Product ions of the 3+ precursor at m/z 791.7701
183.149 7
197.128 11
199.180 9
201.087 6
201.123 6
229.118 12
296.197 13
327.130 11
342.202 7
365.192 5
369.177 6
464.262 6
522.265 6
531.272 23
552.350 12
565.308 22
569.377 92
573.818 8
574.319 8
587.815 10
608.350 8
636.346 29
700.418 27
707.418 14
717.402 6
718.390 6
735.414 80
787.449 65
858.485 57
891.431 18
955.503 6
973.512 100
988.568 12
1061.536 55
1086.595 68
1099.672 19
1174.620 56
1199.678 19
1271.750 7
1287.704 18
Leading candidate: GITNLHVPNDIIIDASMPVVVR, fairly high
Formula: C105H177N29O31S | Monoisotopic mass: 2372.2886 Da | Share of listed intensity explained: 88% | Bond coverage: 10 of 21 | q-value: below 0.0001 | Protein match: Isocitrate dehydrogenase [NADP] (icd, Q8KFH5) | Residues: 338-359 | Species: Chlorobaculum tepidum | Order taken from the database: G1-H6, P8-D10, P18-R22
Fragment assignments: 197.128 = internal VP, 201.123 = internal DI-CO, 229.118 = internal DI, 296.197 = internal PVV, 327.130 = internal PND, 342.202 = y(6)-NH3++, 365.192 = internal NLH, 369.177 = b(4)-NH3, 464.262 = internal NLHV, 522.265 = b(10)-H2O++, 531.272 = b(10)++, 552.350 = y(5)-NH3, 569.377 = y(5), 587.815 = b(11)++, 608.350 = a(6), 636.346 = b(6), 700.418 = y(6), 707.418 = a(7), 717.402 = b(7)-H2O, 718.390 = b(7)-NH3, 735.414 = b(7), 787.449 = y(7), 858.485 = y(8), 955.503 = y(9)-H2O, 973.512 = y(9), 1061.536 = b(10), 1086.595 = y(10), 1174.620 = b(11), 1199.678 = y(11), 1287.704 = b(12)

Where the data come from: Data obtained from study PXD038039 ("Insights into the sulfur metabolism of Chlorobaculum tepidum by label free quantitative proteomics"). The sample is from Chlorobaculum tepidum TLS. Sample conditions: material: whole cell lysate; time: 40 hours post incubation. Digestion was done with trypsin. Fragmentation was carried out by HCD.